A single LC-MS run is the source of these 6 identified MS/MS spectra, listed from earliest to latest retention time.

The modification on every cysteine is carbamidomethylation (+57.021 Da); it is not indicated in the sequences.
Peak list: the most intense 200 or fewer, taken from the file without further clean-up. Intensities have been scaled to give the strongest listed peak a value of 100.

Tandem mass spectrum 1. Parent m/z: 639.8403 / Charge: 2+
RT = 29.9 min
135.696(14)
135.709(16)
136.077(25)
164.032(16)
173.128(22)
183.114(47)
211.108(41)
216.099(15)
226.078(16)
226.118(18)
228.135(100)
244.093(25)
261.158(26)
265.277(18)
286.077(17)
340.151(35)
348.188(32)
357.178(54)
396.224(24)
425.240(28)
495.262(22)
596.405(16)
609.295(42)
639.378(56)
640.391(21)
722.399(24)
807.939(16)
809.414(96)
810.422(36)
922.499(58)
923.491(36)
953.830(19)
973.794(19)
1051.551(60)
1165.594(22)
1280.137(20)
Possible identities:
1. LNELSLNFSNK | 0.99
Calculated monoisotopic mass: 1277.6616 Da | Precursor error: +3.5 ppm | Observed mass: 1277.666 Da
Matched peaks:
| m/z | ion |
|---|---|
| 211.108 | b2-17 |
| 216.099 | internal NE-28 |
| 228.135 | b2 |
| 244.093 | internal NE |
| 261.158 | y2 |
| 340.151 | b3-17 |
| 348.188 | y3 |
| 357.178 | b3 |
| 495.262 | y4 |
| 609.295 | y5 |
| 722.399 | y6 |
| 809.414 | y7 |
| 810.422 | y7 M+1 |
| 922.499 | y8 |
| 1051.551 | y9 |
| 1165.594 | y10 |

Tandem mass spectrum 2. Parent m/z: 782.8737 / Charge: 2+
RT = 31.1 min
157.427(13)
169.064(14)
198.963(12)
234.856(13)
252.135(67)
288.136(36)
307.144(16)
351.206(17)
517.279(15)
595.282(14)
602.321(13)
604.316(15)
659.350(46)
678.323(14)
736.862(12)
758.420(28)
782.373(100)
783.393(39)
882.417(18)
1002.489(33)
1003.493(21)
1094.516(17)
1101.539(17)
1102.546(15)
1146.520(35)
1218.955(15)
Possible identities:
1. GTFLYTYDSPICK | 0.90
Calculated monoisotopic mass: 1563.7279 Da | Precursor error: +3.1 ppm | Observed mass: 1563.733 Da
Matched peaks:
| m/z | ion |
|---|---|
| 288.136 | b3-18 |
| 307.144 | y2 |
| 517.279 | y4 |
| 604.316 | y5 |
| 882.417 | y7 |
| 1146.520 | y9 |

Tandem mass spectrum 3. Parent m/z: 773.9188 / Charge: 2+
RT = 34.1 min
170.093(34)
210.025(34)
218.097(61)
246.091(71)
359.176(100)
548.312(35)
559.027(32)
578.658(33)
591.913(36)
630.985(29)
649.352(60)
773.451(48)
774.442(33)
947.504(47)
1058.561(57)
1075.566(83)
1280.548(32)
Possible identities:
1. NMLIQNAITSLNSK | 0.90
Calculated monoisotopic mass: 1545.8185 Da | Precursor error: +3.0 ppm | Observed mass: 1545.823 Da
Matched peaks:
| m/z | ion |
|---|---|
| 218.097 | a2 |
| 246.091 | b2 |
| 359.176 | b3 |
| 548.312 | y5 |
| 649.352 | y6 |
| 947.504 | y9 |
| 1058.561 | y10-17 |
| 1075.566 | y10 |

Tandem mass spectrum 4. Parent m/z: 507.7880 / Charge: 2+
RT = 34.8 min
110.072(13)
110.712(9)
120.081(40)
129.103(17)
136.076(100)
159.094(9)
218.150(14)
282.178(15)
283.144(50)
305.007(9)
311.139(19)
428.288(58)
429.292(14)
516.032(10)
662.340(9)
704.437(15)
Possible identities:
1. YFYIPLAK | 0.90
Calculated monoisotopic mass: 1013.5586 Da | Precursor error: +2.8 ppm | Observed mass: 1013.561 Da
Matched peaks:
| m/z | ion |
|---|---|
| 120.081 | immonium F |
| 129.103 | y1-18 |
| 136.076 | immonium Y |
| 218.150 | y2 |
| 283.144 | a2 |
| 311.139 | b2 |
| 428.288 | y4 |
| 429.292 | y4 M+1 |
| 704.437 | y6 |

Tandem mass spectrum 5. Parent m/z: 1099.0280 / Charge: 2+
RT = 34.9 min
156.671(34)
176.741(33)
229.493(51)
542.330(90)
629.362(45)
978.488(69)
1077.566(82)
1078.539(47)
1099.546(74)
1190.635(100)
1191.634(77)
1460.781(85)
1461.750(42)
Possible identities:
1. ESNENYGNVLVDFSSPNIAK | 0.90
Calculated monoisotopic mass: 2196.0335 Da | Precursor error: +3.6 ppm | Observed mass: 2196.041 Da
Matched peaks:
| m/z | ion |
|---|---|
| 542.330 | y5 |
| 629.362 | y6 |
| 978.488 | y9 |
| 1077.566 | y10 |
| 1190.635 | y11 |
| 1191.634 | y11 M+1 |
| 1460.781 | y14 |

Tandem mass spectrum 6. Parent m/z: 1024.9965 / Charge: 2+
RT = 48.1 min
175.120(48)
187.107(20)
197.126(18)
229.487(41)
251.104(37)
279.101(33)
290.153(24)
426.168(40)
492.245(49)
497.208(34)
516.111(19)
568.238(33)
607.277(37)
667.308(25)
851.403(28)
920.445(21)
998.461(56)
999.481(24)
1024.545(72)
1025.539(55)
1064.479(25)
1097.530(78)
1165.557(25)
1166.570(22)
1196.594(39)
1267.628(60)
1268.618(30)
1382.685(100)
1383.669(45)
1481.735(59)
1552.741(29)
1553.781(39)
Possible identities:
1. DYFAAVDAVVFMIDTTDR | 0.90
Calculated monoisotopic mass: 2047.9561 Da | Precursor error: +10.9 ppm | Observed mass: 2047.978 Da
Matched peaks:
| m/z | ion |
|---|---|
| 175.120 | y1 |
| 251.104 | a2 |
| 279.101 | b2 |
| 290.153 | y2 |
| 426.168 | b3 |
| 492.245 | y4 |
| 497.208 | b4 |
| 568.238 | b5 |
| 607.277 | y5 |
| 667.308 | b6 |
| 851.403 | y7 |
| 998.461 | y8 |
| 1097.530 | y9 |
| 1196.594 | y10 |
| 1267.628 | y11 |
| 1382.685 | y12 |
| 1481.735 | y13 |
| 1552.741 | y14 |

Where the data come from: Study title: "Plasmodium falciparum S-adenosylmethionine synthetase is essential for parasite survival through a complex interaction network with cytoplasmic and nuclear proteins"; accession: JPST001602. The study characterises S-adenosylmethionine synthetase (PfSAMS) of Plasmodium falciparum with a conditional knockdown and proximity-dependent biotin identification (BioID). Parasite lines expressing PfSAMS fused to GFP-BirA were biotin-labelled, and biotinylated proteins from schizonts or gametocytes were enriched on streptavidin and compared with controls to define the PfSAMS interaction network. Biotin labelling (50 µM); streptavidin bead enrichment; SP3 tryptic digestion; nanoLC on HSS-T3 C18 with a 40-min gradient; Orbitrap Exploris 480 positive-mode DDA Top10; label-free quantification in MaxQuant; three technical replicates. Experimental condition: organism: Plasmodium falciparum; strain: NF54; extract: streptavidin pull-down of biotinylated proteins; method: nanoLC-MS/MS Orbitrap Exploris 480 DDA positive mode. enzyme=trypsin. Which fragmentation method? HCD.